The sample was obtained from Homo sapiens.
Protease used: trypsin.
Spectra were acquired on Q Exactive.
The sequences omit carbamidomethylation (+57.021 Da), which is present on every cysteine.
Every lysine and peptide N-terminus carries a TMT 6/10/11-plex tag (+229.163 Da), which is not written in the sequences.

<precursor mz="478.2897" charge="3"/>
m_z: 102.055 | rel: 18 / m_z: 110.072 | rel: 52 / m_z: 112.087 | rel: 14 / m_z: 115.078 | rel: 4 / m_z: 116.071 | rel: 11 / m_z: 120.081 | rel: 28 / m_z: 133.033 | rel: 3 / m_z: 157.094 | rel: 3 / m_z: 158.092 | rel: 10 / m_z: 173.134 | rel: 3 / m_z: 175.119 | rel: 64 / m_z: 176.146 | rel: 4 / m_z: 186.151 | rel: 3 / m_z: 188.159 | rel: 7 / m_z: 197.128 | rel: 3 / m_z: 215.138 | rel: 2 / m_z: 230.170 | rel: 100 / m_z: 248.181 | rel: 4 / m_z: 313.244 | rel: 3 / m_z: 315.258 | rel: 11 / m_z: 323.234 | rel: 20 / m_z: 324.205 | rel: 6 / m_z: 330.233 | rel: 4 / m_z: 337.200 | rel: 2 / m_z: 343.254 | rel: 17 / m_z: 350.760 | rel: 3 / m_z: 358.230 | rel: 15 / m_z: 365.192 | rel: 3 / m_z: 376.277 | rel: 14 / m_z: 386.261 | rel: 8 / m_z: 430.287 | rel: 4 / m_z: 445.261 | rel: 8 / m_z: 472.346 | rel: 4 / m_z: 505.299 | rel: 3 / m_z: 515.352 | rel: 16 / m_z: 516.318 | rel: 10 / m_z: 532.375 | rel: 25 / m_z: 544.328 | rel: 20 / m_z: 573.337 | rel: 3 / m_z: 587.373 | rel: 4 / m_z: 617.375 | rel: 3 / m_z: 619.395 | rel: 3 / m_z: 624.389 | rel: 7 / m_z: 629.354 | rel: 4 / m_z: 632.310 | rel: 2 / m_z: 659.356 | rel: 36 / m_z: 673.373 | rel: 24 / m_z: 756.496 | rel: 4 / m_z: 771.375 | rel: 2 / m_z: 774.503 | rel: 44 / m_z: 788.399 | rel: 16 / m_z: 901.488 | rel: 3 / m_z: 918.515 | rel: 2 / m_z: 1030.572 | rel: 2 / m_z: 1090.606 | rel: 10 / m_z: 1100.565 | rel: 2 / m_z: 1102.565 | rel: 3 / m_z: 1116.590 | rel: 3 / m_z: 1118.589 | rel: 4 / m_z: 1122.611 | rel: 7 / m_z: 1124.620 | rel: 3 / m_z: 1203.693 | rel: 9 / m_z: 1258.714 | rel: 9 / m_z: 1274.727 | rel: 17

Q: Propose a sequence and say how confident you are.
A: LSNDEIKR (99%)

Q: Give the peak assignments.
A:
y_1 175.119
y_2 532.375
y_3 2+ 323.234
y_4 774.503
y_7 1090.606
b_1 343.254
b_2 430.287
b_3 544.328
b_4 659.356
b_5 788.399
b_6 901.488
y_1-NH3 158.092
y_2-NH3 515.352
y_4-H2O 756.496
b_5-NH3 771.375
a_1 315.258
imm(E) 102.055
imm(R-NH3) 112.087
cleaved tag 230.170

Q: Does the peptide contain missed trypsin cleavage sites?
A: Missed cleavage count: 1; located after K7.